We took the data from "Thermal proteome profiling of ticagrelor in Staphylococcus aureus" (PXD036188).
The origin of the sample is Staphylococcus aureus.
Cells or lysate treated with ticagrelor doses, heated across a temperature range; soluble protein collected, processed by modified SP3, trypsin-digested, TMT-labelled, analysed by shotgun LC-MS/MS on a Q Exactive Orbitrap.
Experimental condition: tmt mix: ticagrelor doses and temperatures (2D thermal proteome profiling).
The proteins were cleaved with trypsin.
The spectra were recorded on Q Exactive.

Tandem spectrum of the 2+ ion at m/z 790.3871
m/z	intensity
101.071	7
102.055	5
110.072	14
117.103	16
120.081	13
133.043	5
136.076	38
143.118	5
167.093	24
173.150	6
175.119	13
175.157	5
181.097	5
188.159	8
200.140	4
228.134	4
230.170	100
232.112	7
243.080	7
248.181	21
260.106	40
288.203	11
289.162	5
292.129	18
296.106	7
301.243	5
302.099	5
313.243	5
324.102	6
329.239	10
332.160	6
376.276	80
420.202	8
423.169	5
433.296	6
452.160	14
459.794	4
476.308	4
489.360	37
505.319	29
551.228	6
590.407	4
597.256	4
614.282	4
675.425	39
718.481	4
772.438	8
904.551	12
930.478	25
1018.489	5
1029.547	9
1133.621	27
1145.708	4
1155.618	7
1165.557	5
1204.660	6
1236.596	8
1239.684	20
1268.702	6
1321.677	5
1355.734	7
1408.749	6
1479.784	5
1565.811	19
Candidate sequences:
1. VC(cam)YQVFYDEK(tmt) (prob. 0.99)
Mods: carbamidomethylation on C2 and a TMT 6/10/11-plex tag on K10; Elemental formula: C70[13C]4H107N14[15N]O21S; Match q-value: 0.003; Stretches of unproven order: V1-C2, F6-D8
Marked peaks:
230.170  cleaved tag
376.276  y1
260.106  b2
136.076  Y immonium
505.319  y2
930.478  y5
452.160  int(C(cam)YQ)
120.081  F immonium
1029.547  y6
232.112  a2
101.071  Q immonium
551.228  b4
133.043  C(cam) immonium
102.055  E immonium
423.169  b3